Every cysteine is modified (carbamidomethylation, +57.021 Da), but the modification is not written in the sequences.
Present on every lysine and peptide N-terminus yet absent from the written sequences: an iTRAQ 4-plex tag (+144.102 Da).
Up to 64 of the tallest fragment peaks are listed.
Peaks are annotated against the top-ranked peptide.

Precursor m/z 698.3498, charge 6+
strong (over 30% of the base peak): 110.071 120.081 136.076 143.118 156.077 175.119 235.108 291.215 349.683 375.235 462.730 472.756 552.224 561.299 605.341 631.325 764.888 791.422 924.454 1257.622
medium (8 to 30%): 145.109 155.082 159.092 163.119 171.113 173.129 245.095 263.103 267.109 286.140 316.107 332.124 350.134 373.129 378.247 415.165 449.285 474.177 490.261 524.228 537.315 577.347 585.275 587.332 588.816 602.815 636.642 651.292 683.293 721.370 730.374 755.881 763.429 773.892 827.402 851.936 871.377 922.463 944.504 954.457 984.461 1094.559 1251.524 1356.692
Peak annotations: {"175.119": "y_1 +R", "375.235": "y_3 +SL", "490.261": "y_4 +D", "561.299": "y_5 +A", "349.683": "y_6++ +H", "827.402": "y_7 +E", "924.454": "y_8 +P", "462.730": "y_8++", "1094.559": "y_10 +GI", "1257.622": "y_11 +Y", "1356.692": "y_12 +V", "954.457": "y_17++", "636.642": "y_17+++", "585.275": "b_4", "944.504": "b_6 +SK", "472.756": "b_6++", "602.815": "b_8++ +PY", "631.325": "b_9++ +G", "730.374": "b_11++ +PT", "773.892": "b_12++ +S", "851.936": "b_14++ +VG", "721.370": "b_11-H2O++", "764.888": "b_12-H2O++", "143.118": "int(GL-CO)", "155.082": "int(GP)", "171.113": "int(GL)", "235.108": "int(FS)", "263.103": "int(DF)", "267.109": "int(EH)", "286.140": "int(PTS)", "332.124": "int(DFS-H2O)", "350.134": "int(DFS)", "415.165": "int(PGME)", "552.224": "int(PGMEH)", "651.292": "int(PGMEHV)", "110.071": "Imm-H", "120.081": "Imm-F", "136.076": "Imm-Y", "145.109": "tag ion"}
Putative peptide: THSDSKPYGPTSVGLDFSLPGMEHVYGIPEHADSLR
Certainty: confident, 99%
Alternatives: nothing close
Monoisotopic mass: 4184.0517 Da | Backbone bonds with an ion: 18 of 35 | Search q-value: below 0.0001 | Taxon: Mus musculus | Residues whose order the peaks leave open: T1-D4, S5-K6, P7-Y8, P10-T11, V13-G14, L15-L19, P20-H24, G27-I28, S34-L35

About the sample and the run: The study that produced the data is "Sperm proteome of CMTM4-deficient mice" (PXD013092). The sample originates from Mus musculus. Experimental condition: material: sperm; itraq mix: Cmtm4 knockout and wild type. The peptides come from proteins digested with trypsin. Mass spectrometer used: Q Exactive.